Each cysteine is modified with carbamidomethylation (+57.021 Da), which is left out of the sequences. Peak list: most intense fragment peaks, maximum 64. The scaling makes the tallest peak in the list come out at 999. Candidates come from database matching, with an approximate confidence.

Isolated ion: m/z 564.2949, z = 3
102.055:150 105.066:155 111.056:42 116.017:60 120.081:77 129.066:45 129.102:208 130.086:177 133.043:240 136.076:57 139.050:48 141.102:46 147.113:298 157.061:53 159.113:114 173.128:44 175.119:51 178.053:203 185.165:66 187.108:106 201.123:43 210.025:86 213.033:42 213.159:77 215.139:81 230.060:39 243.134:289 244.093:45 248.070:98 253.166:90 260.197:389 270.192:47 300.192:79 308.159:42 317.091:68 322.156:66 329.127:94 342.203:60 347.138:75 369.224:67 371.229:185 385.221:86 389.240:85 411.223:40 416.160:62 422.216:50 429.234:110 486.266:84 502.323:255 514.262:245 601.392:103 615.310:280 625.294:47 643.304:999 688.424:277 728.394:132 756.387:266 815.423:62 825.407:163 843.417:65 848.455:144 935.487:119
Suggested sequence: IRDEELSCSVLELK - near certain
Mods: only the fixed ones
Chemical formula: C71H123N19O26S
Calculated mass: 1689.8607 Da
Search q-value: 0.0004
Source protein: Serine protease inhibitor A3K (Serpina3k, P05545)
Location: 250-263
Neutral mass: 1689.863 Da
Matched peaks:
immonium E	102.055
y1-H2O	129.102
y1-NH3	130.086
immonium C(cam)	133.043
y1	147.113
internal-SV-CO	159.113
internal-LS-CO	173.128
internal-VL-CO	185.165
internal-SV	187.108
internal-LS	201.123
internal-VL	213.159
internal-EL-CO	215.139
internal-SC-H2O	230.060
internal-EL	243.134
internal-SC	248.070
b2-NH3	253.166
y2	260.197
b2	270.192
internal-SVL	300.192
b5++	322.156
internal-CSV-H2O	329.127
internal-VLE	342.203
internal-CSV	347.138
y3-H2O	371.229
b3	385.221
y3	389.240
b7++	422.216
internal-SVLE	429.234
a4	486.266
y4	502.323
b4	514.262
y5	601.392
a5	615.310
b5-H2O	625.294
b5	643.304
y6	688.424
a6	728.394
b6	756.387
a7	815.423
b7-H2O	825.407
b7	843.417
y7	848.455
y8	935.487

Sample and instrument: The sample analysed here came from Rattus norvegicus. Peptides were produced with trypsin as the protease.